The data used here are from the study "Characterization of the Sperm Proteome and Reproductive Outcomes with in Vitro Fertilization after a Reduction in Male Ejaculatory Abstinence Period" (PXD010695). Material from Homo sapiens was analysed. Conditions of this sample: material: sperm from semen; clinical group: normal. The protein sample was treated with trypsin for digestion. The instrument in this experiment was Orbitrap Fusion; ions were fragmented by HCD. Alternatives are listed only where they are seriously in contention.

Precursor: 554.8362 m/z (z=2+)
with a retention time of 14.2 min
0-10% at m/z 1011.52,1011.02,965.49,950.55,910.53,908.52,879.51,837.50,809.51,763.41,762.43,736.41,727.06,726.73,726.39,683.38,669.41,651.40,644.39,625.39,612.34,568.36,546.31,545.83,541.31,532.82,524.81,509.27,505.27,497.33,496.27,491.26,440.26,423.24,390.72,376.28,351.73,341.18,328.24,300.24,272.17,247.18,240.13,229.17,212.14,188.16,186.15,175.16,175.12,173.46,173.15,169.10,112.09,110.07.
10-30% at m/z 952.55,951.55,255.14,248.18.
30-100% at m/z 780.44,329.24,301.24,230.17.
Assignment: [TMT6plex]-VPAATPAPR
Estimated confidence: near certain
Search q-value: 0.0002
Protein's organism: Homo sapiens
Measured neutral mass: 1107.658 Da
Order not shown by the fragments: P6-A7
Fragment ions: 780.44 y8, 329.24 b1, 230.17 cleaved tag, 301.24 a1, 255.14 y2-17, 837.50 b7, 669.41 b5, 440.26 y4, 423.24 y4-17, 175.12 y1, 568.36 b4, 272.17 y2, 683.38 y7, 763.41 y8-17, 809.51 a7, 612.34 y6, 390.72 y8(2+), 240.13 PAA internal, 169.10 PA internal, 651.40 b5-18, 497.33 b3, 509.27 PAATPA internal, 545.83 precursor-18(2+), 541.31 y5, 762.43 y8-18, 341.18 PAAT internal, 112.09 Imm-R-17